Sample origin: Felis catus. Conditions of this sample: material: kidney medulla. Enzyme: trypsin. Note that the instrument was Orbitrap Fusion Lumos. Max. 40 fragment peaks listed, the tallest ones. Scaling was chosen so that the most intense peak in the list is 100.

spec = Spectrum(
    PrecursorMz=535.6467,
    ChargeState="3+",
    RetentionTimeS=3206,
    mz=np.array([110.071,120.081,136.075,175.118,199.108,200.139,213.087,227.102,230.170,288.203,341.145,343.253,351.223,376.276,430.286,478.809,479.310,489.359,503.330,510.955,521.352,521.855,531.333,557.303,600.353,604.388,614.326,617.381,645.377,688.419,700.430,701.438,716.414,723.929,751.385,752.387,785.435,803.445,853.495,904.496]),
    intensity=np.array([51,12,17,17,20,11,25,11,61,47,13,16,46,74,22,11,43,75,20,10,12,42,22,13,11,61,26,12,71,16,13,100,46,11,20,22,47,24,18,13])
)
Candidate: [TMT6plex]-LSTNASTPDLK[TMT6plex]
Confidence in the match: almost certain, 99%
Mods: a TMT 6/10/11-plex tag on the N-terminus and a TMT 6/10/11-plex tag on K11
Chemical formula: C64[13C]8H123N15[15N]2O23
Monoisotopic mass: 1603.9187 Da
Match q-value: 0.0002
Protein: Microtubule-associated protein (MAP4, A0ABI8AQJ9)
Position in protein: 2030-2040
Taxon: Felis catus
Order taken from the database: none
Assignments: {"199.108": "int(TP)", "213.087": "int(PD)", "230.170": "intact tag", "343.253": "b1", "351.223": "y4++", "376.276": "y1", "430.286": "b2", "489.359": "y2", "531.333": "b3", "604.388": "y3", "617.381": "a4", "645.377": "b4", "688.419": "a5", "701.438": "y4", "716.414": "b5", "785.435": "b6-H2O", "803.445": "b6", "904.496": "b7"}